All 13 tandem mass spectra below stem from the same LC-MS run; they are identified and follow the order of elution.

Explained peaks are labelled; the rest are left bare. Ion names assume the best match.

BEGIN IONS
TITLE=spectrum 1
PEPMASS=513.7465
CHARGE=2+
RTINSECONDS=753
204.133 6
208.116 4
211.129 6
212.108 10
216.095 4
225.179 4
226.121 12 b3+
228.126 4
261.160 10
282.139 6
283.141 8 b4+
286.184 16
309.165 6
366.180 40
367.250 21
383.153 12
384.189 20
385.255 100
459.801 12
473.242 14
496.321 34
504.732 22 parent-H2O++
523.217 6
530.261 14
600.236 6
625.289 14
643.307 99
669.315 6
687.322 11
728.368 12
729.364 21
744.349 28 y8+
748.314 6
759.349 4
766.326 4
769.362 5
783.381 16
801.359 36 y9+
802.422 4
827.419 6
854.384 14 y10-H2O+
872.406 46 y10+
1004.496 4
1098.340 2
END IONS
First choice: GPAGAPGADGEK
Assignment confidence: very likely

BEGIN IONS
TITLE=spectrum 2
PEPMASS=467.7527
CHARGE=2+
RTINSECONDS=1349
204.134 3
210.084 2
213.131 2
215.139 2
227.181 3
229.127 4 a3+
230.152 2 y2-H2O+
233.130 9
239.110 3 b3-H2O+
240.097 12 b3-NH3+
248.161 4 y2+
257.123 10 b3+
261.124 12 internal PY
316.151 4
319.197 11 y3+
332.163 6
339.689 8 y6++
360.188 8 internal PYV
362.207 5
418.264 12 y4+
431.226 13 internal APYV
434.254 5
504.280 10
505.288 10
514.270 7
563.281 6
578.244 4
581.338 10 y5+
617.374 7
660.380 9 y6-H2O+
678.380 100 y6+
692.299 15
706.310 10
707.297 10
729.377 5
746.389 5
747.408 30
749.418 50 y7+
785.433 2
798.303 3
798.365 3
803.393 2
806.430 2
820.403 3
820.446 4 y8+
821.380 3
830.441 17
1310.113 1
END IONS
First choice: NAAPYVATK
Assignment confidence: near certain

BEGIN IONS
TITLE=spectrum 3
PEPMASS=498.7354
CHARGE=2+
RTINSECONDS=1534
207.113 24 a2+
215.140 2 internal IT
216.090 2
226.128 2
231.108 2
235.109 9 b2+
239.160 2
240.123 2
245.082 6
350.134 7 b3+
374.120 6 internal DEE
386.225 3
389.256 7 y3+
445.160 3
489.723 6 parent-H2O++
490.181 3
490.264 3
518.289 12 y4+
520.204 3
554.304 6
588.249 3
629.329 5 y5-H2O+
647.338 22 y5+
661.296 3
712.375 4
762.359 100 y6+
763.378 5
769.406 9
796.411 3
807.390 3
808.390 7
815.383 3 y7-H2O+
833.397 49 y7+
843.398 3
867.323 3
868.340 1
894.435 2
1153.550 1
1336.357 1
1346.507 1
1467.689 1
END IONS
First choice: YADEEITR
Assignment confidence: near certain

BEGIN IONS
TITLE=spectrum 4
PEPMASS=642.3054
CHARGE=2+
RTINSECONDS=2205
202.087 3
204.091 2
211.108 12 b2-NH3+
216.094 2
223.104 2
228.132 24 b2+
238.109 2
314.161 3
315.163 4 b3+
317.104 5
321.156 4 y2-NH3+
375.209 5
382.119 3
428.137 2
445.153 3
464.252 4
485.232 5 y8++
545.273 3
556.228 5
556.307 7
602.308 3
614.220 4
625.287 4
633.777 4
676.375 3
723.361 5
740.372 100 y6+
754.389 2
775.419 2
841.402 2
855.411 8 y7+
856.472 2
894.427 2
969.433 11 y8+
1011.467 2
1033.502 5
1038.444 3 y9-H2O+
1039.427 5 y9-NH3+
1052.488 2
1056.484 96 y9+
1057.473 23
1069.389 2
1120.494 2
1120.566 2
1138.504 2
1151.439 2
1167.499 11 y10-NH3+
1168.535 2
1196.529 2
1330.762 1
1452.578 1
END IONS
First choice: VQSNDPSAFYR
Assignment confidence: very likely

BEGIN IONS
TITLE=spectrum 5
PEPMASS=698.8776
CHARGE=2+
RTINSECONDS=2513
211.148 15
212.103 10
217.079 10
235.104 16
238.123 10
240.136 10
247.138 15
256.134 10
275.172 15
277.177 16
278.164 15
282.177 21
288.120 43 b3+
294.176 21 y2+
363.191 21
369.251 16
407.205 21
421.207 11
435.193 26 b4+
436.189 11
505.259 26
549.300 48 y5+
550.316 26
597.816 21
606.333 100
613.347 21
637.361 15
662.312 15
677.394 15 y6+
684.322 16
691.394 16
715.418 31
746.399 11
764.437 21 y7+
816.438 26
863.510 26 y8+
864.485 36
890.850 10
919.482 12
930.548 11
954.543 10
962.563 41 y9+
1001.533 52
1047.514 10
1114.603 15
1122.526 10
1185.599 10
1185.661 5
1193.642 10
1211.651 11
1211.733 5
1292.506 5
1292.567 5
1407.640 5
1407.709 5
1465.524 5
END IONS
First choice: ATDFVVSKPGTFK
Assignment confidence: near certain

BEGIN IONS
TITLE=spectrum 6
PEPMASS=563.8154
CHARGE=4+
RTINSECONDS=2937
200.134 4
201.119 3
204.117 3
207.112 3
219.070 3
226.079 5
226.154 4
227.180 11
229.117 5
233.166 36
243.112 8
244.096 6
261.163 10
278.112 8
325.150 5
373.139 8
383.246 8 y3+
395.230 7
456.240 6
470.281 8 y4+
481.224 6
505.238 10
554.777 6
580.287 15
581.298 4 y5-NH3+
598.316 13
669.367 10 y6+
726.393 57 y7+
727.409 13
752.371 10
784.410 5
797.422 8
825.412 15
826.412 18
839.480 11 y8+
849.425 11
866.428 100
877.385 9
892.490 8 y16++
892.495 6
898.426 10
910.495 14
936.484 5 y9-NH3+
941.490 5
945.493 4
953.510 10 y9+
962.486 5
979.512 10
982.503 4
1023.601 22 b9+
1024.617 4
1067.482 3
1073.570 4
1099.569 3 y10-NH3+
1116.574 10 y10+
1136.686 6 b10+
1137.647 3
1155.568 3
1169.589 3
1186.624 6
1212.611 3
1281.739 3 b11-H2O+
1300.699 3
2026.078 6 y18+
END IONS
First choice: IINQVKPTEIYNLGAQSHVK
Assignment confidence: near certain

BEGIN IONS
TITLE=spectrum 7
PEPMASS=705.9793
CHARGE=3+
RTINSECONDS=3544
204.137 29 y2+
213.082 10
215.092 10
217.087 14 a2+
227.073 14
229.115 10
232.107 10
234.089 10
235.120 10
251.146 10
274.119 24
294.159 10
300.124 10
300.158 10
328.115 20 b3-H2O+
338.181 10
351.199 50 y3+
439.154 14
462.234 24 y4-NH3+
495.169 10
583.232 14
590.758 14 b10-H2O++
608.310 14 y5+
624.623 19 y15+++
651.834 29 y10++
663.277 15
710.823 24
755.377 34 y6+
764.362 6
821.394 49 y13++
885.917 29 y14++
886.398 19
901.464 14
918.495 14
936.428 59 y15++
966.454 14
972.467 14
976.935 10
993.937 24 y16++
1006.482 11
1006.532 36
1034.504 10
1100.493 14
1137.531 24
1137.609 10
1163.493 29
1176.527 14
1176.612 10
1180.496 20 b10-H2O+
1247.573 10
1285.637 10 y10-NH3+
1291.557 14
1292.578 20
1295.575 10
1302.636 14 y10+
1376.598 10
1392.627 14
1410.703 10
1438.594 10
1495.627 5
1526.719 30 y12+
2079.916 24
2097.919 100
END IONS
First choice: EDTEDSHLRDYFEQFGK
Assignment confidence: near certain

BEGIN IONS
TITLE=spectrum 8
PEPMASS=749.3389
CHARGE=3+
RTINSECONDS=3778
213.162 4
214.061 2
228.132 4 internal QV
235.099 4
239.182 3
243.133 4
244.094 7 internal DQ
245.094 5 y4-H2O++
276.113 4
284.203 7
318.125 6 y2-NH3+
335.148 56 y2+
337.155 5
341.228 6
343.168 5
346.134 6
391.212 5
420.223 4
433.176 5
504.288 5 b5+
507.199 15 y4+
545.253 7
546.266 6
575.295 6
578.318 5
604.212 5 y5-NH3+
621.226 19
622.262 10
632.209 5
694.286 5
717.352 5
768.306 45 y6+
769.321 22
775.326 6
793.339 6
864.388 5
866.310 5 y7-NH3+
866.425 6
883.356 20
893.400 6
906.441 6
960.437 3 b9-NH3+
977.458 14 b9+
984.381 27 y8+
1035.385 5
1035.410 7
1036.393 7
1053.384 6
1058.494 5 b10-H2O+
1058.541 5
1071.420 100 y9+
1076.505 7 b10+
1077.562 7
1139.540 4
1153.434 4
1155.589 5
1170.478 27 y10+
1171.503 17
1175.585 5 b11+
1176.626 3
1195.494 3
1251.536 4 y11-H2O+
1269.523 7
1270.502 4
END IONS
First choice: GILGYTEDQVVSTDFNGDC(cam)R
Assignment confidence: very likely

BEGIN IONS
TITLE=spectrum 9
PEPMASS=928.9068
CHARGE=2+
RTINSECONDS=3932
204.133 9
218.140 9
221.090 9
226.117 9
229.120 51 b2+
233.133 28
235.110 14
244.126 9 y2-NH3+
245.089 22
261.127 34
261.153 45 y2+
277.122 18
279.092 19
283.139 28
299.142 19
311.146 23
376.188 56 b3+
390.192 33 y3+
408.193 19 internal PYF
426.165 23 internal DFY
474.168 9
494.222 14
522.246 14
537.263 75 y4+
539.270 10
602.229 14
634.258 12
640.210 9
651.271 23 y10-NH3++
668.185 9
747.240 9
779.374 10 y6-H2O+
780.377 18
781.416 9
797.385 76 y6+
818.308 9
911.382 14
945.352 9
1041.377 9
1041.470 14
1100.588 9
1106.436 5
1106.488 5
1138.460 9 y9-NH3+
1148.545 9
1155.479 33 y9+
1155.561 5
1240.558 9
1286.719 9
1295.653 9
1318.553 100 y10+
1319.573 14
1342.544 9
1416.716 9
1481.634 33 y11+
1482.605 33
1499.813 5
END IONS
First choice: IDFYYDENPYFENK
Assignment confidence: near certain

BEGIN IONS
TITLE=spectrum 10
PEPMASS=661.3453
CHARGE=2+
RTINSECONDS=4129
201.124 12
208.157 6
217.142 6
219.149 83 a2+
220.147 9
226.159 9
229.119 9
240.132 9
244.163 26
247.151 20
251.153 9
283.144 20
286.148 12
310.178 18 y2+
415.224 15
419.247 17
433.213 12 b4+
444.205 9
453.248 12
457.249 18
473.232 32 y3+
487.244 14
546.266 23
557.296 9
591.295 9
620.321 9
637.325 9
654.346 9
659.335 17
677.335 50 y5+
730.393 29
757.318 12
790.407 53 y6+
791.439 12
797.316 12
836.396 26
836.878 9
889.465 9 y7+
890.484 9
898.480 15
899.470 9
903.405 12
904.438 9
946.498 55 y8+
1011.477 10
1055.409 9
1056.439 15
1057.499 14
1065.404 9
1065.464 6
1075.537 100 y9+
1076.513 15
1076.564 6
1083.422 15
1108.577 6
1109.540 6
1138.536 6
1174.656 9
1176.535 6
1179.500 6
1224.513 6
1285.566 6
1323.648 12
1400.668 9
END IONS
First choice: FVEGVIGFYYK
Assignment confidence: near certain

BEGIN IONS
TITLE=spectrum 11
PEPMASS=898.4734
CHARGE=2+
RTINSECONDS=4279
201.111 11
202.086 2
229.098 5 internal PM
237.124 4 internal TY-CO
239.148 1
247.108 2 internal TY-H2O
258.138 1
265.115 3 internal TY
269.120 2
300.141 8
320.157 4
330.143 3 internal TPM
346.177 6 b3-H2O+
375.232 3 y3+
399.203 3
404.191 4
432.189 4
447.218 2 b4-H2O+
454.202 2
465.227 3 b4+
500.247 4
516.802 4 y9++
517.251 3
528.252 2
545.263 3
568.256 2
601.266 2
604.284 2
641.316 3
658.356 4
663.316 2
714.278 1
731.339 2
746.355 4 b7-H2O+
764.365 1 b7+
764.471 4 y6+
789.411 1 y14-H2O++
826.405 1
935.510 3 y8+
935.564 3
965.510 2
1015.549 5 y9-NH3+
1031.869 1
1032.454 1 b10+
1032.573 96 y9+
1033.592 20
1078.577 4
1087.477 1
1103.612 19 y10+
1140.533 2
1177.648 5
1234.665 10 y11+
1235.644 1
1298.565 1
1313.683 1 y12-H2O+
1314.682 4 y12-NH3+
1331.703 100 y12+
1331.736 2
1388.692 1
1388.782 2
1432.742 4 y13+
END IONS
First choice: VTYTPMAPGNYLISIR
Assignment confidence: very likely

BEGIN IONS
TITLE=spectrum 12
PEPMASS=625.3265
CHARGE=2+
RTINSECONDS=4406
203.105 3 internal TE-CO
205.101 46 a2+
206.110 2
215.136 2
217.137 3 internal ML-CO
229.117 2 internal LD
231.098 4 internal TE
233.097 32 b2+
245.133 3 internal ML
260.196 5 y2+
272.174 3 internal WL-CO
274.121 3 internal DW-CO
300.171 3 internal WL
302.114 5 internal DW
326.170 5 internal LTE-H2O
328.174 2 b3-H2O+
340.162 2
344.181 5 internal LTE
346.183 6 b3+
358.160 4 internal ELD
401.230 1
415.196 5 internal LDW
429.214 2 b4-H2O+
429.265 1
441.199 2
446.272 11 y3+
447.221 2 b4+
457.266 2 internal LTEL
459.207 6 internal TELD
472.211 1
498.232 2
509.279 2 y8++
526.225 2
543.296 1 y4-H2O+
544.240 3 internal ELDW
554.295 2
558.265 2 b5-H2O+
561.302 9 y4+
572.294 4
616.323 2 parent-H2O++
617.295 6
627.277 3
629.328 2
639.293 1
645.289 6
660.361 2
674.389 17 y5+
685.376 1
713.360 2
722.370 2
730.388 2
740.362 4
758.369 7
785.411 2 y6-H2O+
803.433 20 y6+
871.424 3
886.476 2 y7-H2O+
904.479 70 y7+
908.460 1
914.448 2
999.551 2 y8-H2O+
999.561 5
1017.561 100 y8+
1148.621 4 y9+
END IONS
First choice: TMLTELDWLK
Assignment confidence: near certain

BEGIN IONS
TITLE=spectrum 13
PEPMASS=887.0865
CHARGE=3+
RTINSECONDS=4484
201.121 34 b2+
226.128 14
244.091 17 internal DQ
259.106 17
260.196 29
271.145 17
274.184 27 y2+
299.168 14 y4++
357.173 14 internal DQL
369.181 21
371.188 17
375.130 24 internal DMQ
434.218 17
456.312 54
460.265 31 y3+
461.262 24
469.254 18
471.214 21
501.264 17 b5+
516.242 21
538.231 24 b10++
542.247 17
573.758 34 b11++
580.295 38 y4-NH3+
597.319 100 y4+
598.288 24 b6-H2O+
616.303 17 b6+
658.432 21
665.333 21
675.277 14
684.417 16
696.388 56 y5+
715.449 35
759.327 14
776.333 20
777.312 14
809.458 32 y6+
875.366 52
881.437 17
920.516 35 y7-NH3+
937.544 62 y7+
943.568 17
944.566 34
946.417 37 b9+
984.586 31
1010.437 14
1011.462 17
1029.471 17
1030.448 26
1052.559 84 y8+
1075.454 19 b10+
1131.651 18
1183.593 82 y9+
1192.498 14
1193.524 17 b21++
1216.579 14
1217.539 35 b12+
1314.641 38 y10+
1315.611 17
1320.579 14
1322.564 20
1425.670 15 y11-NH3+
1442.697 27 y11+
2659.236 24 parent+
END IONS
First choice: VTGDKDMQAEAAQMMDQLVHWVR
Assignment confidence: near certain

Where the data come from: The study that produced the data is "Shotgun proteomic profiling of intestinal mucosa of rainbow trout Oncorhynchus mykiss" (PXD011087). In terms of species, the sample is from Oncorhynchus mykiss. Experimental condition: material: posterior intestinal mucosa; treatment: Yersinia ruckeri biotype 1 (CSF007-82) bath exposure; time: 3 days post exposure; extract: FASP tryptic digest. The sample was digested using trypsin. Which instrument? TripleTOF 5600.